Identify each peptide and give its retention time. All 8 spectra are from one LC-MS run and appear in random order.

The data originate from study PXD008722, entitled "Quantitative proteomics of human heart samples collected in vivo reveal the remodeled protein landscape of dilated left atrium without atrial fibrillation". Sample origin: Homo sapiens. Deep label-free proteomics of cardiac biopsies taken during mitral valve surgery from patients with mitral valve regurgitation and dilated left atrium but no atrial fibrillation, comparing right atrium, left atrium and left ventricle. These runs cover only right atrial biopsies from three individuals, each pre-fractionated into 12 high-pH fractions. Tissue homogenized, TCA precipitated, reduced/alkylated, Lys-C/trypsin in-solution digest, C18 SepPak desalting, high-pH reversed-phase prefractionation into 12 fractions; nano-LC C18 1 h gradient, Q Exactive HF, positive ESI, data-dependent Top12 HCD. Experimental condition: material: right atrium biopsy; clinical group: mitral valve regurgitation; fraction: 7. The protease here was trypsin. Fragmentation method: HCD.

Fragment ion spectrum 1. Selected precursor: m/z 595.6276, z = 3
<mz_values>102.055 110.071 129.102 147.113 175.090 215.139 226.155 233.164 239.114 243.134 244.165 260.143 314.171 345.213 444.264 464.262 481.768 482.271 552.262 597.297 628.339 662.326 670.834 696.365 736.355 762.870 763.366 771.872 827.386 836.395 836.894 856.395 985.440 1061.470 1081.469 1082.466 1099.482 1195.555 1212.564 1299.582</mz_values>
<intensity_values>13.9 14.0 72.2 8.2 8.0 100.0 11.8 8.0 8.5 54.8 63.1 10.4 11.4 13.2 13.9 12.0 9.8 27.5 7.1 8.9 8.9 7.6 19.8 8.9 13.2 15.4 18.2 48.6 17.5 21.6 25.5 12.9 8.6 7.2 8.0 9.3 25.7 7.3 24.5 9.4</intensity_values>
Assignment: LEAMKLNEC[Carbamidomethyl]VDHTPK - near certain, 99%
Explained peaks: 102.055: immonium E, 110.071: immonium H, 129.102: y(1)-18, 147.113: y(1), 215.139: a(2), 226.155: y(2)-18, 239.114: HT internal, 243.134: b(2), 244.165: y(2), 260.143: MK internal, 314.171: b(3), 345.213: y(3), 444.264: AMKL internal, 464.262: y(4)-18, 482.271: y(4), 597.297: y(5), 662.326: y(11)-17(2+), 670.834: y(11)(2+), 696.365: y(6), 736.355: y(12)(2+), 762.870: y(13)-18(2+), 763.366: y(13)-17(2+), 771.872: y(13)(2+), 827.386: y(14)-18(2+), 836.395: y(14)(2+), 836.894: y(14)(2+) iso1, 856.395: y(7), 985.440: y(8), 1081.469: y(9)-18, 1082.466: y(9)-18 iso1, 1099.482: y(9), 1212.564: y(10)
Retention time: 25.7 min

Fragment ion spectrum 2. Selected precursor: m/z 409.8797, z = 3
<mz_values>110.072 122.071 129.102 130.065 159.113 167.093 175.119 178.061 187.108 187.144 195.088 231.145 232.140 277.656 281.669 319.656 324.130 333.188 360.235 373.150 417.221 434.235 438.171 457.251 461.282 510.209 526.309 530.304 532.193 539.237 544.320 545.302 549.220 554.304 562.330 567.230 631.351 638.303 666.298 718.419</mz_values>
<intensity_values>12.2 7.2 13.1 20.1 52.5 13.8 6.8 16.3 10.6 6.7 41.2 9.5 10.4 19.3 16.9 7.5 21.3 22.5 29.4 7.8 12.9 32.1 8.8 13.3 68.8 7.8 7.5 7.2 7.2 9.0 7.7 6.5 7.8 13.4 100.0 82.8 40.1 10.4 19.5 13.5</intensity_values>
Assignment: GHEWGVTTGRK - near certain, 99%
Explained peaks: 110.072: immonium H, 129.102: y(1)-18, 167.093: a(2), 195.088: b(2), 231.145: y(4)(2+), 281.669: y(5)(2+), 324.130: b(3), 360.235: y(3), 373.150: EWG internal, 461.282: y(4), 510.209: b(4), 539.237: a(5), 544.320: y(5)-18, 545.302: y(5)-17, 549.220: b(5)-18, 562.330: y(5), 567.230: b(5), 638.303: a(6), 666.298: b(6), 718.419: y(7)
Retention time: 11.1 min

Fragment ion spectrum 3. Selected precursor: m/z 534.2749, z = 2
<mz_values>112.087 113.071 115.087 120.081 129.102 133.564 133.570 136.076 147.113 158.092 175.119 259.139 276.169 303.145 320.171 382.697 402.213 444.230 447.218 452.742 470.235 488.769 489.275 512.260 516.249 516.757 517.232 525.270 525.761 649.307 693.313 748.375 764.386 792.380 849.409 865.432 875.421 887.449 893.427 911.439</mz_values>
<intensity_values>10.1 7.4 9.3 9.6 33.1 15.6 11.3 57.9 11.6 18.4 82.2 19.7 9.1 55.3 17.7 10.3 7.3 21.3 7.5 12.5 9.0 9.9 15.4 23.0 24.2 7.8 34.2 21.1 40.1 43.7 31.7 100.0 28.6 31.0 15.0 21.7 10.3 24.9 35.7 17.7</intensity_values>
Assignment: YRVC[Carbamidomethyl]NVTR - near certain, 99%
Explained peaks: 112.087: immonium R-17, 136.076: immonium Y, 158.092: y(1)-17, 175.119: y(1), 259.139: y(2)-17, 276.169: y(2), 303.145: b(2)-17, 320.171: b(2), 402.213: b(3)-17, 444.230: y(7)-17(2+), 447.218: b(7)(2+), 452.742: y(7)(2+), 489.275: y(4), 525.270: p-18(2+), 525.761: p-17(2+), 649.307: y(5), 693.313: b(5), 748.375: y(6), 764.386: a(6), 792.380: b(6), 865.432: a(7), 875.421: b(7)-18, 887.449: y(7)-17, 893.427: b(7)
Retention time: 12.2 min

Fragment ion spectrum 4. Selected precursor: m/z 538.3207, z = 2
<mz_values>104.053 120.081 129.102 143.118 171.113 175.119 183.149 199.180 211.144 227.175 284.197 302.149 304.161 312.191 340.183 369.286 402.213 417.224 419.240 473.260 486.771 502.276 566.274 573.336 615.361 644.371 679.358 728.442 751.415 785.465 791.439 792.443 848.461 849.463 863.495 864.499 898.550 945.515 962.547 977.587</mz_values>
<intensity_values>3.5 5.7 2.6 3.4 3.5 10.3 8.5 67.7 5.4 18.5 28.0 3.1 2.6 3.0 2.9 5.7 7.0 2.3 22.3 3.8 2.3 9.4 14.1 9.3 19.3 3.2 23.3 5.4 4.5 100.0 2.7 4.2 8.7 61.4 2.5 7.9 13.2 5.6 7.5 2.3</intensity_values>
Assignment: LLGLLM[Oxidation]PFR - near certain, 99%
Explained peaks: 104.053: immonium M, 120.081: immonium F, 143.118: LG-28 internal, 171.113: LG internal, 175.119: y(1), 199.180: a(2), 227.175: b(2), 284.197: b(3), 340.183: y(5)(2+), 402.213: y(3)-17, 419.240: y(3), 473.260: y(8)-17(2+), 502.276: y(4)-64, 566.274: y(4), 615.361: y(5)-64, 679.358: y(5), 728.442: y(6)-64, 785.465: y(7)-64, 792.443: y(6), 849.463: y(7), 898.550: y(8)-64, 945.515: y(8)-17, 962.547: y(8)
Retention time: 53.9 min

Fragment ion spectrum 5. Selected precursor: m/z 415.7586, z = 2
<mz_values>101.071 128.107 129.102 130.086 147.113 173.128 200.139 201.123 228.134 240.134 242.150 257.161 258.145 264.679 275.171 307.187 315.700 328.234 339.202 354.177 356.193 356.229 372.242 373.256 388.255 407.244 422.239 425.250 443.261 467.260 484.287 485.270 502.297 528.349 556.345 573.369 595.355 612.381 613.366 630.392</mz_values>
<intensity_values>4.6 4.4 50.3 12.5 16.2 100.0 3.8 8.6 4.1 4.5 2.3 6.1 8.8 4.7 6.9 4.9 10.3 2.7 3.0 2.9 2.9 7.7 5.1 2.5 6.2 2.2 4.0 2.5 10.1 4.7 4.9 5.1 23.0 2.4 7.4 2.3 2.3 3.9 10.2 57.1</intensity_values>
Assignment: SIKNIQK - near certain, 99%
Explained peaks: 101.071: immonium Q, 129.102: y(1)-18, 130.086: y(1)-17, 147.113: y(1), 173.128: a(2), 200.139: NI-28 internal, 201.123: b(2), 228.134: NI internal, 242.150: IQ internal, 257.161: y(2)-18, 258.145: y(2)-17, 275.171: y(2), 307.187: y(5)-17(2+), 315.700: y(5)(2+), 356.193: NIQ internal, 356.229: IKN internal, 372.242: y(6)(2+), 388.255: y(3), 407.244: p-17(2+), 425.250: b(4)-18, 443.261: b(4), 484.287: y(4)-18, 485.270: y(4)-17, 502.297: y(4), 528.349: a(5), 556.345: b(5), 613.366: y(5)-17, 630.392: y(5)
Retention time: 5.8 min

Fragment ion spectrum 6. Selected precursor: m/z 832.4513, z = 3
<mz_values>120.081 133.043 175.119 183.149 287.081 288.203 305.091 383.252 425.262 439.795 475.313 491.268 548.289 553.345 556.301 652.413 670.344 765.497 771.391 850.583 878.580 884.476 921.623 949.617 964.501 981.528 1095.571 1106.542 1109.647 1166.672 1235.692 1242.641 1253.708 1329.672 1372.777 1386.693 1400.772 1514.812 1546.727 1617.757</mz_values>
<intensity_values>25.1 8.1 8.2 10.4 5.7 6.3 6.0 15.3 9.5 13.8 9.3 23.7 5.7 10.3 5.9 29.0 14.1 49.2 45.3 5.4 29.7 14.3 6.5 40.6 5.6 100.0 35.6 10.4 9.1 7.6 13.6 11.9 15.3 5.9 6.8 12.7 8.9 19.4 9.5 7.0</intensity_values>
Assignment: SRIPVVLLAC[Carbamidomethyl]GSFNPITNMHLR - near certain, 99%
Explained peaks: 120.081: immonium F, 133.043: immonium C(cam), 175.119: y(1), 287.081: C[Carbamidomethyl]GS-18 internal, 288.203: y(2), 305.091: C[Carbamidomethyl]GS internal, 383.252: b(7)(2+), 425.262: y(3), 439.795: b(8)(2+), 475.313: b(9)(2+), 491.268: y(8)(2+), 548.289: y(9)(2+), 553.345: b(5), 556.301: y(4), 652.413: b(6), 670.344: y(5), 765.497: b(7), 771.391: y(6), 850.583: a(8), 878.580: b(8), 884.476: y(7), 921.623: a(9), 949.617: b(9), 964.501: y(8)-17, 981.528: y(8), 1095.571: y(9), 1109.647: b(10), 1166.672: b(11), 1235.692: b(12)-18, 1242.641: y(10), 1253.708: b(12), 1329.672: y(11), 1372.777: a(13), 1386.693: y(12), 1400.772: b(13), 1514.812: b(14), 1546.727: y(13), 1617.757: y(14)
Retention time: 53.8 min

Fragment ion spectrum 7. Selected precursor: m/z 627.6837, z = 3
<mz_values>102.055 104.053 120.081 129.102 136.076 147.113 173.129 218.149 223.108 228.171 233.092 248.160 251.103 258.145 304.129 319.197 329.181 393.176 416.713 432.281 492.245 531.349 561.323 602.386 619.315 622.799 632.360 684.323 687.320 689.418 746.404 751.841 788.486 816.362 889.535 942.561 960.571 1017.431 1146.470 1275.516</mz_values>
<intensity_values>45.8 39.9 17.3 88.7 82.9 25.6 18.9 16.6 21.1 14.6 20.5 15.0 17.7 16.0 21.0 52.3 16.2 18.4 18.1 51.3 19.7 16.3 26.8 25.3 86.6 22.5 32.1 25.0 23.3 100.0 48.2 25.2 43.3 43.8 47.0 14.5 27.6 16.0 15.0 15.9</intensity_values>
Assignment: YSAAVLSSAAATVSAVIATK - near certain, 99%
Explained peaks: 129.102: y(1)-18, 136.076: immonium Y, 147.113: y(1), 223.108: a(2), 233.092: b(2)-18, 248.160: y(2), 251.103: b(2), 258.145: VSA internal, 304.129: b(3)-18, 319.197: y(3), 329.181: SAAV internal, 393.176: b(4), 432.281: y(4), 492.245: b(5), 531.349: y(5), 602.386: y(6), 689.418: y(7), 788.486: y(8), 889.535: y(9), 942.561: y(10)-18, 960.571: y(10)
Retention time: 55.7 min

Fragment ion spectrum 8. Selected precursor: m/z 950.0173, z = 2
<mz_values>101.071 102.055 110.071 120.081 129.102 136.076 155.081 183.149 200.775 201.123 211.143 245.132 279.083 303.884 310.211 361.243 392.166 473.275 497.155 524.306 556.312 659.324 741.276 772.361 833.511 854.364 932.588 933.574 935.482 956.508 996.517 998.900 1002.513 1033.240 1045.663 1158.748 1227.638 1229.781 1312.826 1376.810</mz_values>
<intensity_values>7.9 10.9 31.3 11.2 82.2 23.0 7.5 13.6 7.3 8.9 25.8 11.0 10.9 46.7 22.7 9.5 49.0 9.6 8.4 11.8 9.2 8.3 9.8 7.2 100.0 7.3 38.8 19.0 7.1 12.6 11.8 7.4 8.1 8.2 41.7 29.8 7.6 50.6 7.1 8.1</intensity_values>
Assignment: MLM[Oxidation]MM[Oxidation]ALLVPLVYTIK - very likely, 90%
Explained peaks: 129.102: y(1)-18, 136.076: immonium Y, 183.149: PL-28 internal, 211.143: PL internal, 245.132: b(2), 279.083: M[Oxidation]M internal, 310.211: LVP internal, 361.243: y(3), 392.166: b(3), 473.275: PLVY internal, 497.155: M[Oxidation]MM[Oxidation]A internal, 524.306: y(4), 741.276: b(6), 833.511: y(7), 854.364: b(7), 932.588: y(8), 1002.513: b(9)-64, 1045.663: y(9), 1158.748: y(10), 1229.781: y(11), 1312.826: y(12)-64, 1376.810: y(12)
Retention time: 58.0 min